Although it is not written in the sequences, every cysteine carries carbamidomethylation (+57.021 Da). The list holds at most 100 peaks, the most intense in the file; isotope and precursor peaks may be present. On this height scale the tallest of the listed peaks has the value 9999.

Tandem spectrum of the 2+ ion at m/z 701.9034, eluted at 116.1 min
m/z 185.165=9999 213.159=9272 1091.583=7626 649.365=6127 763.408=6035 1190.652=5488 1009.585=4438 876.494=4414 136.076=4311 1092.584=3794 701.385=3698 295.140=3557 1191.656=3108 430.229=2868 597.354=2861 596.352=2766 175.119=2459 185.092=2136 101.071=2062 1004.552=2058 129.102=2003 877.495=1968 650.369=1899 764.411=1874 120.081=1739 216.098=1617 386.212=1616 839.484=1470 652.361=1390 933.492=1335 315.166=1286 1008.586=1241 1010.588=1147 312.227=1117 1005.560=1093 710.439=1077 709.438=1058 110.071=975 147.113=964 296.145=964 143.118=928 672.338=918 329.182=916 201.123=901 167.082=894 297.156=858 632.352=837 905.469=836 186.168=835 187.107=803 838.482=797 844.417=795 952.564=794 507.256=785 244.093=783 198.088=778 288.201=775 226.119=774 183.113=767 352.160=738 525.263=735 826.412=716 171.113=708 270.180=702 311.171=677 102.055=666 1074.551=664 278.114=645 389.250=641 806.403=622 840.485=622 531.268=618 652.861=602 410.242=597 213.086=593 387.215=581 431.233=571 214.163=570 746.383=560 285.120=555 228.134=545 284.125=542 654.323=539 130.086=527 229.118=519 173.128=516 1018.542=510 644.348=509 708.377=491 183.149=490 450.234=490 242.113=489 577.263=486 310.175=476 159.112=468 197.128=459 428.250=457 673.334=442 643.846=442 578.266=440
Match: LVVSQLNPYTLR
Conf.: very high, 99%
PTMs: none | Elemental formula: C64H107N17O18 | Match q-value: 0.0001 | Protein match: Adhesion G protein-coupled receptor L1 (Adgrl1, Q80TR1) | Position in protein: 285-296 | Taxon: Mus musculus
Fragment ions: 175.12: y1; 288.20: y2; 389.25: y3; 649.37: y5; 763.41: y6; 876.49: y7; 1004.55: y8; 1091.58: y9; 1190.65: y10; 213.16: b2; 312.23: b3; 746.38: y6-NH3; 1074.55: y9-NH3; 185.17: a2; 159.11: internal-VS-CO; 187.11: internal-VS; 198.09: internal-SQ-H2O; 216.10: internal-SQ; 228.13: internal-LN; 297.16: internal-VSQ-H2O; 311.17: internal-SQL-H2O; 315.17: internal-VSQ; 329.18: internal-SQL; 428.25: internal-VSQL; 101.07: Imm-Q; 136.08: Imm-Y; 186.17: a2 iso1; 214.16: b2 iso1; 650.37: y5 iso1; 764.41: y6 iso1; 877.50: y7 iso1; 1005.56: y8 iso1; 1092.58: y9 iso1; 1191.66: y10 iso1

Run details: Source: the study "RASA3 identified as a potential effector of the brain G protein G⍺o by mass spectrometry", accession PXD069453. Sample origin: Mus musculus. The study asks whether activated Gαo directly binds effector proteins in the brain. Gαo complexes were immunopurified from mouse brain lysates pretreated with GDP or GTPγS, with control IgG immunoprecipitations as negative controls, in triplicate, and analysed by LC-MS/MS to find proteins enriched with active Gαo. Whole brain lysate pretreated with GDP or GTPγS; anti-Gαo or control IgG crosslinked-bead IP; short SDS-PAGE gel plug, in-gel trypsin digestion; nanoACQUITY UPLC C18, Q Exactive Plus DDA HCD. Recorded for this sample: material: whole brain lysate immunoprecipitate; treatment: anti-Gαo IP, GTPγS; dose: 100 µM nucleotide; extract: gel plug in-gel tryptic digest. The proteins underwent trypsin digestion. MS instrument: Q Exactive Plus.